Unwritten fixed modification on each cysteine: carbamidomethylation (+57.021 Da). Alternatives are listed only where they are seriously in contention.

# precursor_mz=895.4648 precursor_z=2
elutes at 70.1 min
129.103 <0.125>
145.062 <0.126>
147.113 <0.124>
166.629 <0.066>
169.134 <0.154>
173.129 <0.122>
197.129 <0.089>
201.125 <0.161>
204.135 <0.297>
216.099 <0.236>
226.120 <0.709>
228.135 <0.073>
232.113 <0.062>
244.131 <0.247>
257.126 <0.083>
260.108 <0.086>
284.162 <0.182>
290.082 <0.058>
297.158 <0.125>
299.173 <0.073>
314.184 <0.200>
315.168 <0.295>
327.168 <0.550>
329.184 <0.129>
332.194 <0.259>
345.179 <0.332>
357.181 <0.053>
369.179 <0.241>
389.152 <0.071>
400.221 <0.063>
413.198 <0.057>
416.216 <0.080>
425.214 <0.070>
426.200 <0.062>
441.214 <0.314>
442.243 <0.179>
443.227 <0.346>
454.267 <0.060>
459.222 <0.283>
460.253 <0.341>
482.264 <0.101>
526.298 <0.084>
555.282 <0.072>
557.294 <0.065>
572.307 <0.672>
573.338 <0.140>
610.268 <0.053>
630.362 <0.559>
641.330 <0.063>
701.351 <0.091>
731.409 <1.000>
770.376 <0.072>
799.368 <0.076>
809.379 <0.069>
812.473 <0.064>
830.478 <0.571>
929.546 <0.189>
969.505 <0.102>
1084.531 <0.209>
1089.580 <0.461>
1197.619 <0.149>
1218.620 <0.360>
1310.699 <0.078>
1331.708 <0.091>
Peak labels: 129.103 y1-H2O; 145.062 b1; 147.113 y1; 173.129 internal VT-CO; 201.125 internal VT; 204.135 y2; 216.099 internal TN; 226.120 b2-H2O; 228.135 internal NL; 232.113 internal CV-CO; 244.131 b2; 257.126 internal QQ; 260.108 internal CV; 290.082 internal EC; 299.173 internal GLQ; 314.184 y3-H2O; 315.168 y3-NH3; 327.168 b3-H2O; 329.184 internal TNL; 332.194 y3; 345.179 b3; 357.181 internal NLE; 389.152 internal ECV; 400.221 internal TGLQ; 441.214 b4-H2O; 442.243 y4-H2O; 443.227 y4-NH3; 459.222 b4; 460.253 y4; 555.282 b5-NH3; 572.307 b5; 573.338 y5; 630.362 y6; 701.351 b6; 731.409 y7; 812.473 y8-H2O; 830.478 y8; 929.546 y9; 1089.580 y10; 1218.620 y11; 1331.708 y12
First choice: [Carbamyl]-TVTNLECVVTGLQQGK (confidence 99%)
Mods: carbamylation on the N-terminus; Chemical formula: C74H128N22O27S; Share of listed intensity explained: 82%; Cleavages seen: 15 of 15; Protein: Titin (TTN, Q8WZ42); Location: 18388-18403; Protein's organism: Homo sapiens; Precursor neutral mass: 1788.915 Da; Residues whose order the peaks leave open: none

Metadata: Origin (species): Homo sapiens. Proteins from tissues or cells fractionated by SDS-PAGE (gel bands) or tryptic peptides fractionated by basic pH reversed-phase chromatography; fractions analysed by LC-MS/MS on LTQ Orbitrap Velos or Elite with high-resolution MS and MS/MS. Sample details: clinical group: histologically normal; time: adult; material: heart; extract: basic reversed-phase peptide fractionation; method: basic reversed-phase fractionation, LTQ Orbitrap Velos; fraction: 20. Proteins were cut into peptides with trypsin. Tandem mass spectra were obtained by HCD.